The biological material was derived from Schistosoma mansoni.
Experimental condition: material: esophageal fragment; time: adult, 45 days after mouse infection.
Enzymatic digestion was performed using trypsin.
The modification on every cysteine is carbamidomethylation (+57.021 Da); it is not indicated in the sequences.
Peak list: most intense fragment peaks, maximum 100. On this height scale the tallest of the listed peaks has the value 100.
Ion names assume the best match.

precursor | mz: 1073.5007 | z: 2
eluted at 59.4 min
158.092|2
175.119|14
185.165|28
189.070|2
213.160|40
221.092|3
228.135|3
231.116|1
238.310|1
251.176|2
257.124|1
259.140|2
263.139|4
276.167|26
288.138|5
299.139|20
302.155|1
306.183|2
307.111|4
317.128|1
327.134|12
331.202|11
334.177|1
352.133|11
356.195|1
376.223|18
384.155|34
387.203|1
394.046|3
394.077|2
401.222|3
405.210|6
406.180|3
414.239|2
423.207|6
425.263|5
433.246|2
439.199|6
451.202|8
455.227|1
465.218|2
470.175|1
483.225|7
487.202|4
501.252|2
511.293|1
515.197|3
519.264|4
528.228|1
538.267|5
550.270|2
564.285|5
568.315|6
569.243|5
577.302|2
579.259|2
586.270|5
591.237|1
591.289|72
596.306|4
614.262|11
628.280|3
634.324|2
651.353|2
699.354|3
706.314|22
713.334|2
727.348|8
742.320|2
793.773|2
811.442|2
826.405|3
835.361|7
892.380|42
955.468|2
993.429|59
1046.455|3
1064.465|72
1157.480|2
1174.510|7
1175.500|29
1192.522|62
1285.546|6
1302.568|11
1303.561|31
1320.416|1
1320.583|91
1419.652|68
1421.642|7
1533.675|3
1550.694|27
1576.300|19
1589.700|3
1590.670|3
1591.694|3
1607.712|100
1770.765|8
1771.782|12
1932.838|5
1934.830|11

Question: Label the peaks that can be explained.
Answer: 158.09 = y1-NH3+; 175.12 = y1+; 185.17 = a2+; 189.07 = GM internal; 213.16 = b2+; 221.09 = YG internal; 228.14 = VQ internal; 231.12 = MV internal; 257.12 = QQ internal; 259.14 = y2-NH3+; 263.14 = VY internal; 276.17 = y2+; 288.14 = GMV internal; 299.14 = YY-CO internal; 327.13 = YY internal; 352.13 = YGM internal; 356.20 = VQQ internal; 376.22 = b3+; 384.16 = YYG internal; 387.20 = y3-H2O+; 405.21 = y3+; 451.20 = YGMV internal; 483.23 = VYYG internal; 515.20 = YYGM internal; 568.32 = a5+; 591.29 = y4+; 596.31 = b5+; 699.35 = a6+; 706.31 = y5+; 727.35 = b6+; 835.36 = y6+; 892.38 = y7+; 993.43 = y8+; 1046.46 = y9-H2O+; 1064.47 = y9+; 1174.51 = y10-H2O+; 1175.50 = y10-NH3+; 1192.52 = y10+; 1302.57 = y11-H2O+; 1303.56 = y11-NH3+; 1320.58 = y11+; 1419.65 = y12+; 1533.68 = y13-NH3+; 1550.69 = y13+; 1589.70 = y14-H2O+; 1607.71 = y14+; 1770.77 = y15+; 1771.78 = y15+ M+1

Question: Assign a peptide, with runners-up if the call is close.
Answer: IVYYGMVQQATGEDWETR (confidence 99%)